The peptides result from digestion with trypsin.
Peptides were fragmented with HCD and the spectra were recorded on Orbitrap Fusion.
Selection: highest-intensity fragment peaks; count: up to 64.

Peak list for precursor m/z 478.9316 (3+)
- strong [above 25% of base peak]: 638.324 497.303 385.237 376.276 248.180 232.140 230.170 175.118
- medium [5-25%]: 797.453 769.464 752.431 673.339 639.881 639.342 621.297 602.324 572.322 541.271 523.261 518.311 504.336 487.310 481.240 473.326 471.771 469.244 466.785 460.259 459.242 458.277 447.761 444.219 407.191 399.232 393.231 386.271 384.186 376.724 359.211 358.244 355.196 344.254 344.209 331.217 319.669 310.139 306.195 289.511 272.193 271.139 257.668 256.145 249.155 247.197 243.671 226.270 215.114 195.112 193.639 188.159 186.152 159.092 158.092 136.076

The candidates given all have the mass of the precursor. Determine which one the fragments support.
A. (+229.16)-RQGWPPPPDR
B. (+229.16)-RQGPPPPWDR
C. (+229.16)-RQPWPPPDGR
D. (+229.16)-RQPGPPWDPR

It's C: (+229.16)-RQPWPPPDGR. A count of matched b and y ions gives 4 for A, 4 for B, 15 for C and 5 for D.

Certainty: very strong, 99%
Ions assigned: 230.17 tag ion; 232.14 y2; 638.32 y6; 497.30 b2-NH3; 175.12 y1; 541.27 y5; 399.23 b4++; 444.22 y4; 257.67 b2++; 602.32 b8++; 158.09 y1-NH3; 447.76 b5++; 306.20 b3++; 797.45 b4; 769.46 a4; 249.16 b2-NH3++; 159.09 imm W; 310.14 int PPD; 386.27 b1; 215.11 y2-NH3; 193.64 b1++; 271.14 y5++; 407.19 int PPPD; 621.30 y6-NH3; 523.26 y5-H2O; 319.67 y6++